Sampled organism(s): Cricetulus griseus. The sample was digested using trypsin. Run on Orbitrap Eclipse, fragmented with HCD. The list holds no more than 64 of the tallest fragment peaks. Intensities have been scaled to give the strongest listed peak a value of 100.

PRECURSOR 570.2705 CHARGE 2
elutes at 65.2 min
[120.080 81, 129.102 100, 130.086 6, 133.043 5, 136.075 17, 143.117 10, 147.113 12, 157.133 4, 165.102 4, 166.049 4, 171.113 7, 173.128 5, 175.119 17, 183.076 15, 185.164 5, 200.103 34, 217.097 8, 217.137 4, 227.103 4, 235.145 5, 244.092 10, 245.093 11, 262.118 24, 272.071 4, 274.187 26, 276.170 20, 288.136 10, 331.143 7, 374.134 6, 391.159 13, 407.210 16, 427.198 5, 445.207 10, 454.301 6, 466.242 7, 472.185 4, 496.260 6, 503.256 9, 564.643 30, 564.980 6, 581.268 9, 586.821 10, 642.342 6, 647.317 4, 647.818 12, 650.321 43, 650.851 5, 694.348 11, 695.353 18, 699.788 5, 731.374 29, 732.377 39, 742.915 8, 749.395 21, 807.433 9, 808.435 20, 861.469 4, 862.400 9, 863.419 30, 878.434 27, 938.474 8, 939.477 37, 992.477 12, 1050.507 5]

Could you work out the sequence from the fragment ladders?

The precursor appears at m/z 570.2705 with charge 2+; its neutral mass is 1138.526 Da.

The y ladder begins at 19.018 (water plus a proton) and is read from the C-terminus:
y1 175.119: +156.101 = R
y2 274.187: +99.068 = V
y4 503.256: +229.069 = maybe D + N; order not shown
y5 650.321: +147.065 = F
y6 749.395: +99.074 = V
y7 878.434: +129.039 = E
y8 992.477: +114.043 = N
From the last y ion to the intact peptide (MH+): 147.06 = F

Series: b; read from: N-terminus; start: a proton (1.007):
b2 262.118: +261.111 = maybe F + N; order not shown
b3 391.159: +129.041 = E

Result: FNEVF[gap 229.069]VR, incomplete where a mass is shown.

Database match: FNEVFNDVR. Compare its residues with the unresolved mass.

The gap of 229.069 is ND, calculated 229.070.
Whole peptide: calculated 1138.541 Da, measured 1138.526.

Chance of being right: 0.90
Peak labels: 120.080 = imm. F; 175.119 = y1; 245.093 = b2-NH3; 262.118 = b2; 274.187 = y2; 374.134 = b3-NH3; 391.159 = b3; 503.256 = y4; 650.321 = y5; 749.395 = y6; 878.434 = y7; 992.477 = y8